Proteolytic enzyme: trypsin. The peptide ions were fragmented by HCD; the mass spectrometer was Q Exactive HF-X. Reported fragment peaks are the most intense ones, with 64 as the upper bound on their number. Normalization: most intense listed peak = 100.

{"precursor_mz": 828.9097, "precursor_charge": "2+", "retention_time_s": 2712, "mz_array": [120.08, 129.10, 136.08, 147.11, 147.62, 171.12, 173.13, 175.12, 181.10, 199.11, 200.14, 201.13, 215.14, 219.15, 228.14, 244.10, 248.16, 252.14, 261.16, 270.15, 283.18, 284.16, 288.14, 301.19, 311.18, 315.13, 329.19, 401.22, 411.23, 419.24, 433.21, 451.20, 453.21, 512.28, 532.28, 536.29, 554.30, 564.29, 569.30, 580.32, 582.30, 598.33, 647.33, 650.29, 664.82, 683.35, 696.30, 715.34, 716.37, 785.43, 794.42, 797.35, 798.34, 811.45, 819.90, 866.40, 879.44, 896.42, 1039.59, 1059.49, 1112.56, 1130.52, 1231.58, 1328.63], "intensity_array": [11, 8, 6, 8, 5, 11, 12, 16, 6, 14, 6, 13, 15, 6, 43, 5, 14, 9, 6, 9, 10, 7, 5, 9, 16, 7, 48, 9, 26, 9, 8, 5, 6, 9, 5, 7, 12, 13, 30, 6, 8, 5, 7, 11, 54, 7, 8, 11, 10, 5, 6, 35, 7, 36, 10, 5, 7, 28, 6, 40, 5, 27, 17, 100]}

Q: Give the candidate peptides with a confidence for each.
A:
#1 GGLTPTAYVTNEYDR (confident)

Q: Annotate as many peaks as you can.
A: 175.12 is y1, 453.21 is y3, 696.30 is y5, 797.35 is y6, 896.42 is y7, 1059.49 is y8, 1130.52 is y9, 1231.58 is y10, 1328.63 is y11, 664.82 is y11(2+), 715.34 is y12(2+), 228.14 is b3, 329.19 is b4, 598.33 is b7, 311.18 is b4-H2O, 580.32 is b7-H2O, 200.14 is a3, 301.19 is a4, 819.90 is precursor-H2O(2+), 171.12 is int(GL), 173.13 is int(VT-CO), 181.10 is int(TP-H2O), 199.11 is int(TP), 201.13 is int(VT), 215.14 is int(LT), 244.10 is int(NE), 252.14 is int(PTA-H2O), 270.15 is int(PTA), 433.21 is int(PTAY), 532.28 is int(PTAYV), 136.08 is immonium Y

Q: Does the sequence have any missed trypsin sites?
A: No.